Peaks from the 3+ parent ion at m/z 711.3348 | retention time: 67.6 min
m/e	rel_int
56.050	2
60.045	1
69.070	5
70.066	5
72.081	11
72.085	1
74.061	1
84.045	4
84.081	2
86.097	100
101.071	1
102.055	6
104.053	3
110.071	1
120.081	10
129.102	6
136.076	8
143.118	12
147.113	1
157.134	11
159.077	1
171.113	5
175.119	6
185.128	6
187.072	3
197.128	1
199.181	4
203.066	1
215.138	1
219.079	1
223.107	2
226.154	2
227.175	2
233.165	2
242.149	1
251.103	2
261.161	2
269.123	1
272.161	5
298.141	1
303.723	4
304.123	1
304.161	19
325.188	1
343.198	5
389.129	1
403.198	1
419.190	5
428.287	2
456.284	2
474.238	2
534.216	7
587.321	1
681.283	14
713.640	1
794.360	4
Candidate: AITGLMSYSDGEIIFDDER
ID confidence: 99%
Alternative assignments: none
Precursor mass error: +2.2 ppm
Backbone bonds with an ion: 9 of 18
Precursor neutral mass: 2130.983 Da
Assignments:
imm S: 60.045
imm T: 74.061
imm E-H2O: 84.045
imm L/I: 86.097
imm E: 102.055
imm M: 104.053
imm F: 120.081
imm Y: 136.076
internal-GL-CO: 143.118
a2: 157.134
internal-TG: 159.077
internal-GL: 171.113
y1: 175.119
b2: 185.128
internal-GE: 187.072
internal-IT-H2O: 197.128
internal-II-CO: 199.181
internal-SD: 203.066
internal-IT: 215.138
internal-MS: 219.079
internal-SY-CO: 223.107
internal-II: 227.175
internal-IF-CO: 233.165
internal-SY: 251.103
internal-IF: 261.161
internal-ITG: 272.161
y2: 304.161
b4-H2O: 325.188
b4: 343.198
internal-SDGE: 389.129
internal-TGLM: 403.198
y3: 419.190
a5: 428.287
b5: 456.284
y4: 534.216
b6: 587.321
y5: 681.283

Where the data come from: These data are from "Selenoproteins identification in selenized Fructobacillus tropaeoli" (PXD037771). Species sampled: Fructobacillus tropaeoli. Recorded for this sample: strain: CRL 2034; material: cell-free extract; medium: MRSf; time: 24 h growth; extract: size-exclusion chromatography selenium peak fraction, trypsin digest. The sample was digested using trypsin. The mass spectrometer used was Q Exactive HF, with HCD as the fragmentation method.